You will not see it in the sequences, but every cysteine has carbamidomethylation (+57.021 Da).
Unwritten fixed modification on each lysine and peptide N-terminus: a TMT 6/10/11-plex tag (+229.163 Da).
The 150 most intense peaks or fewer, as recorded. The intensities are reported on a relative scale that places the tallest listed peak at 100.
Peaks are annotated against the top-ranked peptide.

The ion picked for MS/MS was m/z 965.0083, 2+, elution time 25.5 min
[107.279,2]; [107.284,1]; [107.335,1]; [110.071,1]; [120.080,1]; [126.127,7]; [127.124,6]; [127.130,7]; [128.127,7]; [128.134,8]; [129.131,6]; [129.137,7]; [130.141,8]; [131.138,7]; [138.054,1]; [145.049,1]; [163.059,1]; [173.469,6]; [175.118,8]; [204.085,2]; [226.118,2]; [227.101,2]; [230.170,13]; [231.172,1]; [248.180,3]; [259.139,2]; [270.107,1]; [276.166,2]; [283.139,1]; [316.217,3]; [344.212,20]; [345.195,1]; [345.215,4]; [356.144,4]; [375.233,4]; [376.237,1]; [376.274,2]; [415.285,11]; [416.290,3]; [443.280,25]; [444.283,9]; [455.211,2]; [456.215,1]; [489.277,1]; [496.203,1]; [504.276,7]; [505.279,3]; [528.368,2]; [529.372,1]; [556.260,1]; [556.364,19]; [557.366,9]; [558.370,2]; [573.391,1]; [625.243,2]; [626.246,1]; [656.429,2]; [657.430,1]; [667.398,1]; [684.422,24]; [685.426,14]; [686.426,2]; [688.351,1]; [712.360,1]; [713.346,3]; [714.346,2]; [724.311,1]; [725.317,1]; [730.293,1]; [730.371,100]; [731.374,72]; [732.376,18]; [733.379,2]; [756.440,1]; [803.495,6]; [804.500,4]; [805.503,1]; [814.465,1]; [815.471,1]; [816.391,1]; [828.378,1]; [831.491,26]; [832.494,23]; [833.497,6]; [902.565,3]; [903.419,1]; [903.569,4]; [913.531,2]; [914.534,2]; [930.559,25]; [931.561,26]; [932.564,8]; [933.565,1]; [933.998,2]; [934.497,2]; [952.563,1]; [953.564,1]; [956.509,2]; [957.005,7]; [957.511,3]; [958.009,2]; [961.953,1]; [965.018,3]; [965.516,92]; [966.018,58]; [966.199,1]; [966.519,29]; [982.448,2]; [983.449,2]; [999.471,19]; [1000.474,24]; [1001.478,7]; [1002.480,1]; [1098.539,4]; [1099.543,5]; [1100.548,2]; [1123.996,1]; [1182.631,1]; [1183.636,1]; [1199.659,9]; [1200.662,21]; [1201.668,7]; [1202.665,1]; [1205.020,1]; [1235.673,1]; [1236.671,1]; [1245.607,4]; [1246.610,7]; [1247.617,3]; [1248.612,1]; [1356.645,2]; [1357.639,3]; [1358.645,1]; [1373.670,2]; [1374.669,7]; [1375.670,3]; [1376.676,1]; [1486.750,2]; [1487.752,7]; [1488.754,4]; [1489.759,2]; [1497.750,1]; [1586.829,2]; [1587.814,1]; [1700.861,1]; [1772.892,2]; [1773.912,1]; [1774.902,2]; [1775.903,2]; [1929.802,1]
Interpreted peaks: 175.12 y1 +R | 276.17 y2 +T | 375.23 y3 +V | 504.28 y4 +E | 730.37 y6 +PE | 999.47 y9 +PGD | 1098.54 y10 +V | 1245.61 y11 +F | 1373.67 y12 +Q | 1486.75 y13 +I | 344.21 b1 +N | 443.28 b2 +V | 556.36 b3 +I | 684.42 b4 +Q | 831.49 b5 +F | 930.56 b6 +V | 1199.66 b9 +PGD | 259.14 y2-NH3 | 712.36 y6-H2O | 713.35 y6-NH3 | 828.38 y7-NH3 | 982.45 y9-NH3 | 1356.65 y12-NH3 | 667.40 b4-NH3 | 814.47 b5-NH3 | 913.53 b6-NH3 | 1182.63 b9-NH3 | 316.22 a1 | 415.29 a2 | 528.37 a3 | 656.43 a4 | 803.50 a5 | 902.57 a6 | 956.51 p-NH3++ | 965.02 p++ | 227.10 internal-PE | 270.11 internal-PGD | 356.14 internal-PEE | 455.21 internal-PEEV | 496.20 internal-PGDPE | 556.26 internal-PEEVT | 625.24 internal-PGDPEE | 120.08 imm F | 230.17 tag ion | 126.13 tag reporter | 127.12 tag reporter | 127.13 tag reporter | 128.13 tag reporter | 128.13 tag reporter | 129.13 tag reporter | 129.14 tag reporter | 130.14 tag reporter | 131.14 tag reporter | 231.17 tag ion isotope | 345.22 b1 isotope | 376.24 y3 isotope | 416.29 a2 isotope | 444.28 b2 isotope | 456.22 internal-PEEV isotope | 505.28 y4 isotope | 529.37 a3 isotope | 557.37 b3 isotope | 558.37 b3 2nd isotope | 626.25 internal-PGDPEE isotope | 657.43 a4 isotope | 685.43 b4 isotope | 686.43 b4 2nd isotope | 714.35 y6-NH3 isotope | 731.37 y6 isotope | 732.38 y6 2nd isotope | 733.38 y6 3rd isotope | 804.50 a5 isotope | 805.50 a5 2nd isotope | 832.49 b5 isotope | 833.50 b5 2nd isotope | 914.53 b6-NH3 isotope | 931.56 b6 isotope | 932.56 b6 2nd isotope | 933.57 b6 3rd isotope | 983.45 y9-NH3 isotope | 1000.47 y9 isotope | 1001.48 y9 2nd isotope | 1002.48 y9 3rd isotope | 1099.54 y10 isotope | 1100.55 y10 2nd isotope | 1183.64 b9-NH3 isotope
Call: NVIQFVPGDPEEVTR
P(correct): 0.90
Also possible: -
Modified residues: only the fixed ones; Theoretical neutral mass: 1928.0206 Da; Precursor mass error: -9.6 ppm; Cleavages seen: 11 of 14; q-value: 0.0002; Organism: Chaetomium thermophilum; Neutral mass: 1928.002 Da; Order not shown by the fragments: P7-D9, P10-E11

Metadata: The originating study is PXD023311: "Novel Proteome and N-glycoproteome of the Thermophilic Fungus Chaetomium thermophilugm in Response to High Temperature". The sample comes from Thermochaetoides thermophila. Peptides were generated by digestion with trypsin. Fragmentation was carried out by HCD, with Q Exactive Plus as the instrument.